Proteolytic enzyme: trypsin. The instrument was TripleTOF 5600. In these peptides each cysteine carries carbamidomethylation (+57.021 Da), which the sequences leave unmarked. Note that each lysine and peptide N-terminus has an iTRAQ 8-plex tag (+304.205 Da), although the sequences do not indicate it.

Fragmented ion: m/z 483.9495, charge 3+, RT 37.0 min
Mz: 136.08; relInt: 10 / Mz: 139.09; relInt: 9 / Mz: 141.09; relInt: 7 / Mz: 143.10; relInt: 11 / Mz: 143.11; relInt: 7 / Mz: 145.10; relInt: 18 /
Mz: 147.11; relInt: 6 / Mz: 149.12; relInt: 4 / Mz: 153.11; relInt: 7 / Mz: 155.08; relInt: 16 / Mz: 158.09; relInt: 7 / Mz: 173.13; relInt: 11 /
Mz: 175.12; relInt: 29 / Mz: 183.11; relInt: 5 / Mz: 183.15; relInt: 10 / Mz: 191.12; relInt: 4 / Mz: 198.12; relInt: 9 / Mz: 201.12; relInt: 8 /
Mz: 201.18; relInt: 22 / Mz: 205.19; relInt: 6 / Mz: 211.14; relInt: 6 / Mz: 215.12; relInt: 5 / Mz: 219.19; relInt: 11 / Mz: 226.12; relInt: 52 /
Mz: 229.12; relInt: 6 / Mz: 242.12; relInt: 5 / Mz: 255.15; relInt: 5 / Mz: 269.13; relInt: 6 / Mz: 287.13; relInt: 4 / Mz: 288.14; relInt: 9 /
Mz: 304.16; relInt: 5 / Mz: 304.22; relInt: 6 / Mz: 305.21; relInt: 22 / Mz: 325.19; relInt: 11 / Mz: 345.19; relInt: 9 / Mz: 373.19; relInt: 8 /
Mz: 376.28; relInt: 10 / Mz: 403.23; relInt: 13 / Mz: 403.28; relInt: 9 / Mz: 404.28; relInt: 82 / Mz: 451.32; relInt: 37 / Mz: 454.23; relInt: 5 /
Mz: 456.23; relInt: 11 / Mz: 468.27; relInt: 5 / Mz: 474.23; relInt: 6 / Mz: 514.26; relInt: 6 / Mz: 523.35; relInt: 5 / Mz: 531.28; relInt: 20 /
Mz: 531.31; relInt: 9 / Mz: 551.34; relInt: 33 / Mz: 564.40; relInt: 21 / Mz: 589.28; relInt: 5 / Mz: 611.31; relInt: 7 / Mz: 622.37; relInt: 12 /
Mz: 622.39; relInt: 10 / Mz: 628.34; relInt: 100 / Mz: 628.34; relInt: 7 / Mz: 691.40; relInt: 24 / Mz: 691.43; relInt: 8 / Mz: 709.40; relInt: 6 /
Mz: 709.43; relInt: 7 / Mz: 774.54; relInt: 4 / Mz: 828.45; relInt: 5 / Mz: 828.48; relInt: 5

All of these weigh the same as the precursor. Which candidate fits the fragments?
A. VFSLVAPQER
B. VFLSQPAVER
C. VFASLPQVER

VFASLPQVER, listed as C. b and y ions that find a matching peak: 4 for A, 5 for B and 10 for C.

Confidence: confident
Interpreted peaks: 404.28 is b1 | 551.34 is b2 | 175.12 is y1 | 691.40 is b4-H2O | 305.21 is intact tag | 531.28 is y4 | 403.23 is y3 | 325.19 is internal PQV | 376.28 is a1 | 622.39 is b3 | 158.09 is y1-NH3 | 628.34 is y5 | 611.31 is y5-NH3 | 709.43 is b4 | 514.26 is y4-NH3 | 523.35 is a2 | 304.16 is y2 | 828.45 is y7 | 454.23 is internal PQVE | 287.13 is y2-NH3